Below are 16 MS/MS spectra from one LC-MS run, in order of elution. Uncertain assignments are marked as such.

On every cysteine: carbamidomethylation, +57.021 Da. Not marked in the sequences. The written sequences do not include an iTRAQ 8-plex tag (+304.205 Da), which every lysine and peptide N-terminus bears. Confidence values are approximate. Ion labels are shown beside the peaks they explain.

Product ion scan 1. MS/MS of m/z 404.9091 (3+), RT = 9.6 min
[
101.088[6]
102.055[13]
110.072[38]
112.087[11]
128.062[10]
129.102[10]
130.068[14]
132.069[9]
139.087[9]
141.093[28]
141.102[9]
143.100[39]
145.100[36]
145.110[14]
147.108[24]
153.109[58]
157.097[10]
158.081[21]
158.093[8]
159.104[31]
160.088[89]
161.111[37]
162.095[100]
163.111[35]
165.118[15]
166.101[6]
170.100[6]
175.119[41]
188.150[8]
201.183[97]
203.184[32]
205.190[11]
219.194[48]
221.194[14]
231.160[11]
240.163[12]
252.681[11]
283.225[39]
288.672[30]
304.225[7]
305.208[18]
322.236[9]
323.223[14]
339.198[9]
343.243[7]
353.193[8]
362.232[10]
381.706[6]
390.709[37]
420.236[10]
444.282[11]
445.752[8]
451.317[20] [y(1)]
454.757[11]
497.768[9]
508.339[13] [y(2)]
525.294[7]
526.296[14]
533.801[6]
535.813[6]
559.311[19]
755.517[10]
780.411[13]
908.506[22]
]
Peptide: ASAGGGGK
Match confidence: 0.30
Runners-up: none in contention
Precursor neutral mass: 1211.705 Da

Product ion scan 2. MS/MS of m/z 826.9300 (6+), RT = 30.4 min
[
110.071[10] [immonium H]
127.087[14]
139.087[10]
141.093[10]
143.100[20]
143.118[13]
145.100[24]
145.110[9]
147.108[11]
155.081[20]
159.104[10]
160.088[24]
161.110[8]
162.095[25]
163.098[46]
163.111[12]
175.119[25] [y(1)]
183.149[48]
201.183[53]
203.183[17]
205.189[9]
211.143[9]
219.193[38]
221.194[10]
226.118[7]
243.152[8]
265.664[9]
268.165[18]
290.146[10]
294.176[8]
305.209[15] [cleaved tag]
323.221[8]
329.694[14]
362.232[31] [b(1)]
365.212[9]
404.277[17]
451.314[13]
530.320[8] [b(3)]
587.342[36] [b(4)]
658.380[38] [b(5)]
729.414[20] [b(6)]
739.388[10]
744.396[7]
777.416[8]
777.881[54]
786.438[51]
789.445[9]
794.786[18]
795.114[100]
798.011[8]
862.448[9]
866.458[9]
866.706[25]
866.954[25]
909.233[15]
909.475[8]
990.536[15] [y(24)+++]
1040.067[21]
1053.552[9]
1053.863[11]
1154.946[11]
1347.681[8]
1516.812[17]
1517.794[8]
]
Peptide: GAPGAACRHM(+15.99)DIFLGILLFLLCCPLM(+15.99)VLPCLALILHVECR
Match confidence: 0.60
Runners-up: none in contention
Precursor neutral mass: 4955.536 Da

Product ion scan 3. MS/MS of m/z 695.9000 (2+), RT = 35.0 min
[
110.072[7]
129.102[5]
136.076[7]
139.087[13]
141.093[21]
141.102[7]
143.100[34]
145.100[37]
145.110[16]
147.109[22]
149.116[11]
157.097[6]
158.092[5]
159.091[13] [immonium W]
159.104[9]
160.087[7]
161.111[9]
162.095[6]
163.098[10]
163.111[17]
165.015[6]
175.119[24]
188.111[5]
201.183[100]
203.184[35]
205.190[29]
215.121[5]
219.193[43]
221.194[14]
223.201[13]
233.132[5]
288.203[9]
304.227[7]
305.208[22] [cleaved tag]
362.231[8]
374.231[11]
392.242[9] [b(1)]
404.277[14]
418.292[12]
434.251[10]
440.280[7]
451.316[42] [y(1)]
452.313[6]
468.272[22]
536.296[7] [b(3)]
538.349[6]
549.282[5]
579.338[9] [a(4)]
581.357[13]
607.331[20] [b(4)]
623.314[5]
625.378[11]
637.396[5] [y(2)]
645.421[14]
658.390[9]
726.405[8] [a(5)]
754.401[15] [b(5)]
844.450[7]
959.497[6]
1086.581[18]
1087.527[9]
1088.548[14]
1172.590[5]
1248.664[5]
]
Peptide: SSGAFWK
Match confidence: 0.70
Runners-up: none in contention
Precursor neutral mass: 1389.785 Da

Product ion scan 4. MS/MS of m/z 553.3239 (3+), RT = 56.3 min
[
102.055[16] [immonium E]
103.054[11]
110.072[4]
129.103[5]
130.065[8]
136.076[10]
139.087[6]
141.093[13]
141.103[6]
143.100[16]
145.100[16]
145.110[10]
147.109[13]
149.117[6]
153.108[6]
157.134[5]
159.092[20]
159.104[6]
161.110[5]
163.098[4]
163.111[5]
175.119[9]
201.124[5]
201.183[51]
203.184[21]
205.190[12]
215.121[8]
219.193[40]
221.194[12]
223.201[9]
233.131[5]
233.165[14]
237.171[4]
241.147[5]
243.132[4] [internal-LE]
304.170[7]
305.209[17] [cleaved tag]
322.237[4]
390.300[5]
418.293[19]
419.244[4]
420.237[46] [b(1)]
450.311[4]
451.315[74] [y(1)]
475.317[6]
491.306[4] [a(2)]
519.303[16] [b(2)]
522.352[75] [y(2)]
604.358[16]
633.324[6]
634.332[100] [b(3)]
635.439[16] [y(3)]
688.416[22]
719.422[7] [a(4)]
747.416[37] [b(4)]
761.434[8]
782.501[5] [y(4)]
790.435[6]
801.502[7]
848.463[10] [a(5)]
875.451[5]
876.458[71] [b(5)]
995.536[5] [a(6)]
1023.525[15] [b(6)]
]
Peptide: DVDLEFLAK
Match confidence: 0.99
Runners-up: none in contention
Molecular formula: C62[13C]14H124N16[15N]2O22
Calculated mass: 1656.9548 Da
Error: -3.0 ppm
Species: Homo sapiens
Precursor neutral mass: 1656.950 Da

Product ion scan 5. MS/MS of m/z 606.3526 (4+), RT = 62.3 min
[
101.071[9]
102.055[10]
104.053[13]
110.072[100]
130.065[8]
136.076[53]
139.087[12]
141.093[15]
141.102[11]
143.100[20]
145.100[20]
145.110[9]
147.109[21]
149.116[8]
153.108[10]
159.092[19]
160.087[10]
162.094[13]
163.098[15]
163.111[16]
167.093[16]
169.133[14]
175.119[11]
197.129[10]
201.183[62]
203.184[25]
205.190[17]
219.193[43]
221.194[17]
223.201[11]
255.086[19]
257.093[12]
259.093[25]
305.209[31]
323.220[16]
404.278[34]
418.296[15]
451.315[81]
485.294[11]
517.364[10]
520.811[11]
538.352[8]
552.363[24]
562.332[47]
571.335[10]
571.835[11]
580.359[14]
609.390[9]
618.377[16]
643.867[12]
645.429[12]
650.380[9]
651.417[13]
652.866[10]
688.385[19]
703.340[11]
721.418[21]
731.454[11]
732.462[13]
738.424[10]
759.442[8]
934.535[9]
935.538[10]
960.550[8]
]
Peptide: none found
Precursor neutral mass: 2421.381 Da

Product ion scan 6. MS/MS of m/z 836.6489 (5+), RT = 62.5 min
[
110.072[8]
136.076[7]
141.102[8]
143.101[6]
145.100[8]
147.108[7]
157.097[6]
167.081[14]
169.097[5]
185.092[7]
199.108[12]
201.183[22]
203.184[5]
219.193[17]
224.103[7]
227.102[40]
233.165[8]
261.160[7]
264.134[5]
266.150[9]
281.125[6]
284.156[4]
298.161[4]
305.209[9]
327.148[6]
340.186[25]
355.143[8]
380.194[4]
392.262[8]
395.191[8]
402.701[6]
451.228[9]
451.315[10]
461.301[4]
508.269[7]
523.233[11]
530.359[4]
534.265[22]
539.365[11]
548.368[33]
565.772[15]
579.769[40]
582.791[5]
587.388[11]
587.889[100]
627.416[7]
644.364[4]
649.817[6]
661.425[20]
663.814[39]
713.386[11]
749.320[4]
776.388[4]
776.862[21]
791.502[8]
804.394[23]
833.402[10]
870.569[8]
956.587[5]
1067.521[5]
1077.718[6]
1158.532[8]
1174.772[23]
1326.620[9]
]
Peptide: unassigned
Precursor neutral mass: 4178.208 Da

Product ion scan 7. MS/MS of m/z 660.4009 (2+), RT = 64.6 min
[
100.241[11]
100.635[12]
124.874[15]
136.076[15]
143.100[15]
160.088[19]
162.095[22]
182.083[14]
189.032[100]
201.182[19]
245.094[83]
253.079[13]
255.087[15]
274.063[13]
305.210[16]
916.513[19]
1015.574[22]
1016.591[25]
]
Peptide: none found
Precursor neutral mass: 1318.787 Da

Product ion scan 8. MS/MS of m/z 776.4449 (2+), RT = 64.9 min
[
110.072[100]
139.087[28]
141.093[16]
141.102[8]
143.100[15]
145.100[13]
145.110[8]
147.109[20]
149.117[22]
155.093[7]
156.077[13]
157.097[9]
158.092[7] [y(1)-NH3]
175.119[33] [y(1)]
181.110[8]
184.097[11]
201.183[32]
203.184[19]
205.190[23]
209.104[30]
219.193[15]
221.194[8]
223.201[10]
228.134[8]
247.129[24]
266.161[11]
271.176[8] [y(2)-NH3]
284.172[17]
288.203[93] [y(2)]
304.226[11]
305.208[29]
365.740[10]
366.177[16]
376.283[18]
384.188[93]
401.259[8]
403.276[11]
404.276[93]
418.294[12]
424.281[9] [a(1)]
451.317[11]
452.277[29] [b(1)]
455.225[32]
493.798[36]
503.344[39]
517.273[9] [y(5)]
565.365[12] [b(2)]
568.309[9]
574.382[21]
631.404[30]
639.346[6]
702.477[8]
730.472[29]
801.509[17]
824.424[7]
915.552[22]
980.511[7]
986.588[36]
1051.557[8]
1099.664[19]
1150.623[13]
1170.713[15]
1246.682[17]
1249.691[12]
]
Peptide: FLINLEGGDIR as its M+1 isotope
Match confidence: 0.75
Runners-up: none in contention
Precursor neutral mass: 1550.875 Da (M+1 peak)

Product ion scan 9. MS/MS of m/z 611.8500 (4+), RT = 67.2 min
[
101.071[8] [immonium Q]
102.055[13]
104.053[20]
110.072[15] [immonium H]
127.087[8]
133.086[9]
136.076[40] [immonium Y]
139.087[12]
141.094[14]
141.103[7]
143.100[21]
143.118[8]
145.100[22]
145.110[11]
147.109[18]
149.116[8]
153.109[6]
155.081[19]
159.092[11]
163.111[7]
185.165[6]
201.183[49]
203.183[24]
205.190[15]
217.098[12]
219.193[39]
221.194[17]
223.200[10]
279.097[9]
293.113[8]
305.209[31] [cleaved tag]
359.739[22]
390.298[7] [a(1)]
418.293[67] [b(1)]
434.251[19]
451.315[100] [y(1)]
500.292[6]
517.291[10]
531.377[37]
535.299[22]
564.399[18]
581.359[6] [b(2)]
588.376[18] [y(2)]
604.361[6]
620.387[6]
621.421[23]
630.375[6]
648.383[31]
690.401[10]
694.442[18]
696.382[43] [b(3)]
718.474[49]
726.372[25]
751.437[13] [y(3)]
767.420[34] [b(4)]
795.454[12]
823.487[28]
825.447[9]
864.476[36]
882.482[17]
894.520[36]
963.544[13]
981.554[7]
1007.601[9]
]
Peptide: IYDAVSGIDTQIIYHK
Match confidence: 0.65
Runners-up: none in contention
Precursor neutral mass: 2443.371 Da
Likely interfering peptide: ETLFSVMPGLK, 3+, precursor 610.69. Ions: b(2) 535.299, y(2) 564.399, y(3) 621.421, b(3) 648.383, y(4) 718.474, b(4) 795.454, b(5) 882.482, b(6) 981.554

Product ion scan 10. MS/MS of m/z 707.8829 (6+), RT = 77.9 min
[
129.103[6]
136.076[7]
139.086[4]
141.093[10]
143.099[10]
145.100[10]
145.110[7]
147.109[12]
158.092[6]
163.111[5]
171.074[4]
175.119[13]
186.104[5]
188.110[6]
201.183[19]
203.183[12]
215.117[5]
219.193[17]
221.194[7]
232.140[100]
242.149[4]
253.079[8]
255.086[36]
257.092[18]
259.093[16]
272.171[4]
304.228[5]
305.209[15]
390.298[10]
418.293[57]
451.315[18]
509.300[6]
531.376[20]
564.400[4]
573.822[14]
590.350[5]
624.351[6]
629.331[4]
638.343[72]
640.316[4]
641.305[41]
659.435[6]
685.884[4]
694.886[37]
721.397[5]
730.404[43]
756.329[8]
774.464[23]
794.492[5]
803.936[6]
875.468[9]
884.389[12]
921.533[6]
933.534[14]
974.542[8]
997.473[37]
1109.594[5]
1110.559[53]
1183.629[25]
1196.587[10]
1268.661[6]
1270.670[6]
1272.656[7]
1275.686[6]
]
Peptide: no reliable match
Precursor neutral mass: 4241.254 Da

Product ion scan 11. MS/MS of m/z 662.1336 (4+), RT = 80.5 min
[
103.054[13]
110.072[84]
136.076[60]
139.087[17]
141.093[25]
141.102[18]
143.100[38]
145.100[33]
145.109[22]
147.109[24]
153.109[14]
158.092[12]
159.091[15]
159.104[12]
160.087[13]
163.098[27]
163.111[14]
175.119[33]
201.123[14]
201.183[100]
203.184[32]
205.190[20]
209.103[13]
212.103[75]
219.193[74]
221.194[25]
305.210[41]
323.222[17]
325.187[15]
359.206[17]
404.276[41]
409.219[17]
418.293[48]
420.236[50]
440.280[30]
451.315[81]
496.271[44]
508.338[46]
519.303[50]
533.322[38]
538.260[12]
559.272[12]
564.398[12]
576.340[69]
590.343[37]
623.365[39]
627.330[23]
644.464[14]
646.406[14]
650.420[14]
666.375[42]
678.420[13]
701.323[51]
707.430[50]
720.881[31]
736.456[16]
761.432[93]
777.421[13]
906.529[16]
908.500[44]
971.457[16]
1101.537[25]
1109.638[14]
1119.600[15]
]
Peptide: unassigned
Precursor neutral mass: 2644.505 Da

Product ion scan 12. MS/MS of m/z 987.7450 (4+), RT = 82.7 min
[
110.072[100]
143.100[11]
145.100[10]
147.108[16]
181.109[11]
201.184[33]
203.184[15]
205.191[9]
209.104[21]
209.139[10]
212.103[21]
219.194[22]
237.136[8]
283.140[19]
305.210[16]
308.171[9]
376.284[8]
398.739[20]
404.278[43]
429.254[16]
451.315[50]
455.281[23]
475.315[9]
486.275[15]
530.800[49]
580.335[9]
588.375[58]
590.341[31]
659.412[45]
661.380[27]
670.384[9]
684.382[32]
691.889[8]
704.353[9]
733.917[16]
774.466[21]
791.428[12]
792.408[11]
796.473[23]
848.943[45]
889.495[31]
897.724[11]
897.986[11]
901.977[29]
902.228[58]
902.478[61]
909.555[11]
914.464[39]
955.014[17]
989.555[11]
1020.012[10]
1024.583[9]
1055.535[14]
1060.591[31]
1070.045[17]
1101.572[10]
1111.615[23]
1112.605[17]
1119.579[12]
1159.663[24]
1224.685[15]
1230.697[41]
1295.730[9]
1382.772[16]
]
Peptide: not identified
Precursor neutral mass: 3946.951 Da

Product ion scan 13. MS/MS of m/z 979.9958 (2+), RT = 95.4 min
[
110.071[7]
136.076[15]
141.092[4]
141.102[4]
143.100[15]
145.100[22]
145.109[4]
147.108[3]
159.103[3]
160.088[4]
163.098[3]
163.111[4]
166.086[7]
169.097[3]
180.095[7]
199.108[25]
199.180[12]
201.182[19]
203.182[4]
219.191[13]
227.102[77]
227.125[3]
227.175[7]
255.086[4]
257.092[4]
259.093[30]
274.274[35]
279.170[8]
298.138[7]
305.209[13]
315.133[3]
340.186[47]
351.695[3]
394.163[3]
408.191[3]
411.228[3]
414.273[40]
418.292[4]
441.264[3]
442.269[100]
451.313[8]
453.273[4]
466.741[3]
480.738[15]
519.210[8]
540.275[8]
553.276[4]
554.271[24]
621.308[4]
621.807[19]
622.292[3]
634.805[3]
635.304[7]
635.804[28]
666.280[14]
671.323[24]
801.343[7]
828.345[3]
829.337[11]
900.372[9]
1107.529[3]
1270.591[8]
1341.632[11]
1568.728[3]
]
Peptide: unidentified
Precursor neutral mass: 1957.977 Da

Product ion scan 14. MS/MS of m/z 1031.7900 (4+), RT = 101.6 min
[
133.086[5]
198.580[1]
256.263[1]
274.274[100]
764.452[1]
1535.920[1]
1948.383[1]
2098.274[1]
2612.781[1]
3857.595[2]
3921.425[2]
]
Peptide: unknown
Precursor neutral mass: 4123.131 Da

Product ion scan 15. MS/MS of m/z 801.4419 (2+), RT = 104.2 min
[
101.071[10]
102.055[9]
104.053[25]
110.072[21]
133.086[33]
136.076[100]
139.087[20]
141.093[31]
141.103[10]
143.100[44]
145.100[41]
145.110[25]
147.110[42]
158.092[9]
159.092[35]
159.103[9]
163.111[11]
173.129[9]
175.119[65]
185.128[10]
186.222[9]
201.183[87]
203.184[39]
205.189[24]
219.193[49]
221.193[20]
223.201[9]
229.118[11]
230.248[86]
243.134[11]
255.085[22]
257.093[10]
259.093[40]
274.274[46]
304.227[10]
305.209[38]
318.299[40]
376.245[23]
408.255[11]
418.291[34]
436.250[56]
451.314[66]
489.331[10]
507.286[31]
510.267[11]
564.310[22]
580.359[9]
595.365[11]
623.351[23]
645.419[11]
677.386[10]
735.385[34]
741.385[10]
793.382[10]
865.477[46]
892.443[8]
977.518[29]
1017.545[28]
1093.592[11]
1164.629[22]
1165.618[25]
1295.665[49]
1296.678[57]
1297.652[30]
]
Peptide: unknown
Precursor neutral mass: 1600.869 Da
Seems to contain ions of: MALDIEIATYR, 2+, precursor 800.44. Ions: y(1) 175.119, y(4) 510.267, y(5) 623.351, y(7) 865.477, y(9) 1093.592, y(10) 1164.629

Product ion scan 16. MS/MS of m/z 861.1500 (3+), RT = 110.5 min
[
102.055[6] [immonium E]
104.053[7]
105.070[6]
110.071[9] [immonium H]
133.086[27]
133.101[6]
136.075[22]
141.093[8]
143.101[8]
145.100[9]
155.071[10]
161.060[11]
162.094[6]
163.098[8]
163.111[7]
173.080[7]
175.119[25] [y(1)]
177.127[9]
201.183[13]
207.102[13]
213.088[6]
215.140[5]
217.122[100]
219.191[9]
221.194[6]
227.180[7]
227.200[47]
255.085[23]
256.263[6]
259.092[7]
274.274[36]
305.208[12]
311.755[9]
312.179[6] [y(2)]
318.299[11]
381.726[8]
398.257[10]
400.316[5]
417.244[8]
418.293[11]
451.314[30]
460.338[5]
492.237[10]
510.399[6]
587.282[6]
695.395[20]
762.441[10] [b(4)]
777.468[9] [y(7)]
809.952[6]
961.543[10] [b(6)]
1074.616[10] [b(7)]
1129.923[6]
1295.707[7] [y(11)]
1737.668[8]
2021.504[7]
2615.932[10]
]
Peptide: CIALAQLLVEQNFPAIAIHR
Match confidence: 0.70
Runners-up: none in contention
Precursor neutral mass: 2580.428 Da

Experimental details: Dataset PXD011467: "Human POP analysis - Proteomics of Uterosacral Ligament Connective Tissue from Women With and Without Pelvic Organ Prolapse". The sample was prepared from Homo sapiens. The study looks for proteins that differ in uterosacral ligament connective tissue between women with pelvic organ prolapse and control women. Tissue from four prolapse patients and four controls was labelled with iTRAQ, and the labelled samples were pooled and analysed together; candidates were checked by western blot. Recorded for this sample: material: uterosacral ligament connective tissue. The digestion used trypsin. The measurements were made on Q Exactive.